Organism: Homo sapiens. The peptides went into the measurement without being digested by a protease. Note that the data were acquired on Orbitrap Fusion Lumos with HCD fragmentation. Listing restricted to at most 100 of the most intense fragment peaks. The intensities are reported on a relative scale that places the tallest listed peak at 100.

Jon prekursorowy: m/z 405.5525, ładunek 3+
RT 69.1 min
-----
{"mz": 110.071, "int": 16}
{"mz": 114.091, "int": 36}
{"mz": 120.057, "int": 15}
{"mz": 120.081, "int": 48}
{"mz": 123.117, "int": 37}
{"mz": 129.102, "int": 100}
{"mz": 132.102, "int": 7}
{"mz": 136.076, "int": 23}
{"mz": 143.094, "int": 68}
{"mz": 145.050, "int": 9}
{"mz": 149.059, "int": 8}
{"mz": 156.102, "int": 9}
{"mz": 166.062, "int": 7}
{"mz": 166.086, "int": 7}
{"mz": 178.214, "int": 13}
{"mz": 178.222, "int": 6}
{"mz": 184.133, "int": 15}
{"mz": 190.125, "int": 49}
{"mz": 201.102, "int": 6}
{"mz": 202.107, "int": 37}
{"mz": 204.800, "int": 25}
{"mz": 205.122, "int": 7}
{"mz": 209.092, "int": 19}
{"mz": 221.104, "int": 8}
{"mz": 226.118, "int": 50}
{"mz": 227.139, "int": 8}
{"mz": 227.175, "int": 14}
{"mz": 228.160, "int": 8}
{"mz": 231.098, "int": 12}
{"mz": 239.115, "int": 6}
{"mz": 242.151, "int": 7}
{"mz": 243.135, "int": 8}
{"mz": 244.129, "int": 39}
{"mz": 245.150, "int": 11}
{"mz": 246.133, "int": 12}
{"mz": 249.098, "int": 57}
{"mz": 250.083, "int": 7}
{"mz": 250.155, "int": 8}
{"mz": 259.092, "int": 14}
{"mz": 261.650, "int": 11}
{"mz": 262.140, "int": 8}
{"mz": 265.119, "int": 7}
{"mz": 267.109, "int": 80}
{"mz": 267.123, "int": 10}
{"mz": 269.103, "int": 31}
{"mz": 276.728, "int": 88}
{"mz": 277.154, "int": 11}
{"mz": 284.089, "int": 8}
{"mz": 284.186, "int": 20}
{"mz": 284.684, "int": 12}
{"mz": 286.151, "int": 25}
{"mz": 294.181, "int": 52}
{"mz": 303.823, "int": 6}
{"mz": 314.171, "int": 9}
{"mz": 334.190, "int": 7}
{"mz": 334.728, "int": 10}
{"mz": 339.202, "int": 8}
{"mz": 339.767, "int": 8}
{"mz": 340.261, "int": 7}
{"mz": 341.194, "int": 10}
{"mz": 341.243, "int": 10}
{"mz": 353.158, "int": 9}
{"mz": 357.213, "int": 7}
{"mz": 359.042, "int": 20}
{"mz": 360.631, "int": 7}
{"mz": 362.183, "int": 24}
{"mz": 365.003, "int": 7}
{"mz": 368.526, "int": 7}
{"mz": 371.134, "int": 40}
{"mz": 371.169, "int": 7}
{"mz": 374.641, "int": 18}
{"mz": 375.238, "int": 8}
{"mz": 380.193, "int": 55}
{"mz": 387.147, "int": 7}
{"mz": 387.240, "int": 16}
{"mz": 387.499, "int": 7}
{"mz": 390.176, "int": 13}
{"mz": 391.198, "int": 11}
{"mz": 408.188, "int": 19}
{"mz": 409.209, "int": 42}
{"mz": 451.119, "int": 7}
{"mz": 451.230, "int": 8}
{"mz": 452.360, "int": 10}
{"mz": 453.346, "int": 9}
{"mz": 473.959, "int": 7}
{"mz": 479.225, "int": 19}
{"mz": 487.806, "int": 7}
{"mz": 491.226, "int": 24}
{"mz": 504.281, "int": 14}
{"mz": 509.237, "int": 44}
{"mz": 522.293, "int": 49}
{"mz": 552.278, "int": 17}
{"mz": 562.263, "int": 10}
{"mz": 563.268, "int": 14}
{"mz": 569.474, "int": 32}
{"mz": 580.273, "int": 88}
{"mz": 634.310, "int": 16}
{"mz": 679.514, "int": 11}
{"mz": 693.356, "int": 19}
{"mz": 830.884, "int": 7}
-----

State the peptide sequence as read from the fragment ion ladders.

At charge 3+, a precursor m/z of 405.5525 gives a neutral mass of 1213.636 Da.

y ladder (C-terminus first), start = water + proton (19.018):
y1 166.086: +147.068 = F
y2 294.181: +128.095 = K
y3 409.209: +115.028 = D
y4 522.293: +113.084 = L/I
Remainder from the last y ion to MH+: 692.35 = residues left unassigned

From a start of one proton (1.007), the b ions read from the N-terminal end:
b2 267.109: +266.102 = a gap (could be E + H, in either order)
b3 380.193: +113.084 = L/I
b4 509.237: +129.044 = E
b5 580.273: +71.036 = A
b6 693.356: +113.083 = L/I

Putting the steps together: [gap 266.102]LEALLDKF. This is not a full sequence. I and L are not distinguished.

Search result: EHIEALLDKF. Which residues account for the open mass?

266.102: EH, 266.102 by calculation
Whole peptide: calculated 1213.634 Da, measured 1213.636.

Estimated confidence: 99%
Fragment annotation: 166.086 (y1 +F), 294.181 (y2 +K), 409.209 (y3 +D), 522.293 (y4 +L), 261.650 (y4(2+)), 267.109 (b2 +EH), 380.193 (b3 +I), 509.237 (b4 +E), 580.273 (b5 +A), 693.356 (b6 +L), 277.154 (y2-NH3), 391.198 (y3-H2O), 504.281 (y4-H2O), 249.098 (b2-H2O), 362.183 (b3-H2O), 491.226 (b4-H2O), 562.263 (b5-H2O), 239.115 (a2), 552.278 (a5), 314.171 (internal-IEA), 357.213 (internal-LDK), 451.230 (internal-HIEA), 110.071 (imm. H), 120.081 (imm. F)